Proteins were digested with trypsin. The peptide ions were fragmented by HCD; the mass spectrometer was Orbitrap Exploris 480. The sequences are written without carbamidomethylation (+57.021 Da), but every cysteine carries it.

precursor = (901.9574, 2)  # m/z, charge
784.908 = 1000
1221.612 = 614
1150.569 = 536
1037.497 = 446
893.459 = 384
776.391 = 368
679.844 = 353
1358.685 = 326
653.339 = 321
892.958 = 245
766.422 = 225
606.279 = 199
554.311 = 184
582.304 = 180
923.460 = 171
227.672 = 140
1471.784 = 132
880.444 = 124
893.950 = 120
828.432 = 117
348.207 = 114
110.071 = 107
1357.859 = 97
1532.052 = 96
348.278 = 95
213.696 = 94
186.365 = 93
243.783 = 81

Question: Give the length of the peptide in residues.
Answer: Length: 17 residues.

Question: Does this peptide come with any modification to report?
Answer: No modifications to list.

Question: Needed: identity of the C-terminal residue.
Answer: R = arginine.

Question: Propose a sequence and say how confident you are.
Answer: FSPLHALNFGIGGDTTR
Confidence: 0.99
Other candidates: none

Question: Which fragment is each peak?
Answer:
y15(2+): 784.908
y12: 1221.612
y11: 1150.569
y10: 1037.497
precursor-17(2+): 893.459
y8: 776.391
y13(2+): 679.844
y13: 1358.685
b6: 653.339
precursor-18(2+): 892.958
b7: 766.422
y6: 606.279
a5: 554.311
b5: 582.304
y9: 923.460
y14: 1471.784
y16(2+): 828.432
immonium H: 110.071

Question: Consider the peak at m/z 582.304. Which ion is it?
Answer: The peak at m/z 582.304 is b5: the first 5 residues (FSPLH), charge 1+.

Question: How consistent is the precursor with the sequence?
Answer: m/z (calc) = 901.9628; error = -6.0 ppm.

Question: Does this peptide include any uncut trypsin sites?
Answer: None present.

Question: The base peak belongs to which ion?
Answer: Ion y15(2+) is the peak at m/z 784.908: the last 15 residues (PLHALNFGIGGDTTR), charge 2+.